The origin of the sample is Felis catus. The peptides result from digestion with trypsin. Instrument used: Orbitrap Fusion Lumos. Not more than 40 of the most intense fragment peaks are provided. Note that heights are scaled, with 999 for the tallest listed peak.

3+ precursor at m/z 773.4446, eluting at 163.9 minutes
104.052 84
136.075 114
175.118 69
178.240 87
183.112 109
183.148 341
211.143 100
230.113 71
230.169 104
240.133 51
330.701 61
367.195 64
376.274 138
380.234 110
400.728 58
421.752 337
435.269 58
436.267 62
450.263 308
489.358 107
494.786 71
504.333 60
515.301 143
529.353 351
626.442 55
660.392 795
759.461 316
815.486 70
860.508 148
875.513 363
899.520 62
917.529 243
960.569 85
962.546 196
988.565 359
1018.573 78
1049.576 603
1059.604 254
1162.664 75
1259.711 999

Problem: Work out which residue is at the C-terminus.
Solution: R, arginine.

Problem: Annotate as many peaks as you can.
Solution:
* 104.052 = imm. M
* 175.118 = y1
* 183.148 = internal-PI-CO
* 211.143 = internal-PI
* 230.113 = internal-TGA
* 230.169 = cleaved tag
* 240.133 = internal-AAP
* 435.269 = y3
* 529.353 = b3
* 660.392 = b4
* 759.461 = b5
* 860.508 = b6
* 875.513 = y7
* 899.520 = b7-H2O
* 917.529 = b7
* 960.569 = a8
* 962.546 = y8
* 988.565 = b8
* 1049.576 = y9
* 1059.604 = b9
* 1162.664 = y10
* 1259.711 = y11

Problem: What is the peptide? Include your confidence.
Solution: (+229.16)-VSLMVTGAAPISSPVLMFLR
Confidence: 99%

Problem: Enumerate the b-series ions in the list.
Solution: b3, b4, b5, b6, b7, b8 and b9.

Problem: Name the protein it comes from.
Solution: Long-chain-fatty-acid--CoA ligase (ACSL5, A0ABI7W132), residues 466 to 485.

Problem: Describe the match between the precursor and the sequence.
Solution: Theoretical m/z = 773.4441, thus error = +0.6 ppm.

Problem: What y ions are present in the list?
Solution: y1, y3, y7, y8, y9, y10 and y11.